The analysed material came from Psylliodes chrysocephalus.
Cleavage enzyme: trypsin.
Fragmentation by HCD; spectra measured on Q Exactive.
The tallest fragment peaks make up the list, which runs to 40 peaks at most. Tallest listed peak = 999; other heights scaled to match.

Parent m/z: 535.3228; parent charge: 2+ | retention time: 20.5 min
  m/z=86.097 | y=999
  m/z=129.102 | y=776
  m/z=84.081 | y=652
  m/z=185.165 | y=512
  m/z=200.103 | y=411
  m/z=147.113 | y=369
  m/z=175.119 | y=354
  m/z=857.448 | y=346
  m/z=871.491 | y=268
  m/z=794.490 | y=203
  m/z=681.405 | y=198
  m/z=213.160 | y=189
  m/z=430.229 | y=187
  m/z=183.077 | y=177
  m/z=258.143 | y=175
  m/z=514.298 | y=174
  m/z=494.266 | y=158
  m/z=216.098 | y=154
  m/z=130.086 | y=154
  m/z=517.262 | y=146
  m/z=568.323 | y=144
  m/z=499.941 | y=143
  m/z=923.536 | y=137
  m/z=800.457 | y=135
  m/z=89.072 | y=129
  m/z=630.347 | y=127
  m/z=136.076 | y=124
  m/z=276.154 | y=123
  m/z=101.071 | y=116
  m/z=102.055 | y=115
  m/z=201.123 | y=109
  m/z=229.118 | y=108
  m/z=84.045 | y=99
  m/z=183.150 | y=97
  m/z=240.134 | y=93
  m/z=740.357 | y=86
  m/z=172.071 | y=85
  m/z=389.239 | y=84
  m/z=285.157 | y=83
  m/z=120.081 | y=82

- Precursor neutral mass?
  It is 1068.631 Da, since (m/z − 1.00728) × 2 gives that value.

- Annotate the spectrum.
  y(1) +K (147.113) | y(2) +E (276.154) | y(3) +L (389.239) | b(5) (568.323) | b(6) +L (681.405) | b(7) +L (794.490) | b(8) +E (923.536) | y(1)-18 (129.102) | y(1)-17 (130.086) | y(2)-18 (258.143) | E-18 immonium (84.045) | K-17 immonium (84.081) | L/I immonium (86.097) | E immonium (102.055)

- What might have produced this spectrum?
  RPSNLLLEK [99%]
Further peaks fit a co-eluting peptide: AQAGIISPEGK (2+, m/z 535.79): b(2) (200.103) | y(4) (430.229) | y(5) (517.262) | y(6) (630.347) | y(8) (800.457) | y(9) (871.491)